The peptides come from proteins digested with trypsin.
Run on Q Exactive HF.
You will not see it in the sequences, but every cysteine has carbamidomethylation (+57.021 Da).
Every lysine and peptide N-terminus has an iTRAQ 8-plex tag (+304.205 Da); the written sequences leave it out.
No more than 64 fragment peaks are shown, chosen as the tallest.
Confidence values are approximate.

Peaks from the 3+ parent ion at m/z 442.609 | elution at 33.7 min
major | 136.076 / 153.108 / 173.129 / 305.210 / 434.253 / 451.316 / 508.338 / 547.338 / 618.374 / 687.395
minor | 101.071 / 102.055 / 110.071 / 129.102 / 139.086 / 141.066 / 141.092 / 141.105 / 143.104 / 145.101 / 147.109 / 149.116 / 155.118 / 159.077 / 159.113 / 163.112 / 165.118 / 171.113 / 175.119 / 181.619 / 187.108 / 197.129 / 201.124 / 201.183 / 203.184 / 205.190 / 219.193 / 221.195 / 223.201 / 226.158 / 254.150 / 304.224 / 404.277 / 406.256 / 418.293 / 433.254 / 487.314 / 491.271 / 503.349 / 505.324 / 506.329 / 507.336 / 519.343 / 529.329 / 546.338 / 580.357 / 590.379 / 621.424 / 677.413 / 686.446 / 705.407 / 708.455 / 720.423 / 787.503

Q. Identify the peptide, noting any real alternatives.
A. ELASLGK (secure)

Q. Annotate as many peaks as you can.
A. 102.055 is immonium E, 141.066 is int. AS-H2O, 159.077 is int. AS, 171.113 is int. LG, 173.129 is int. SL-CO, 201.124 is int. SL, 305.210 is cleaved tag, 406.256 is a(1), 434.253 is b(1), 451.316 is y(1), 508.338 is y(2), 519.343 is a(2), 529.329 is b(2)-H2O, 547.338 is b(2), 590.379 is a(3), 618.374 is b(3), 621.424 is y(3), 677.413 is a(4), 687.395 is b(4)-H2O, 705.407 is b(4), 708.455 is y(4)

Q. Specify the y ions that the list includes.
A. y1, y2, y3 and y4.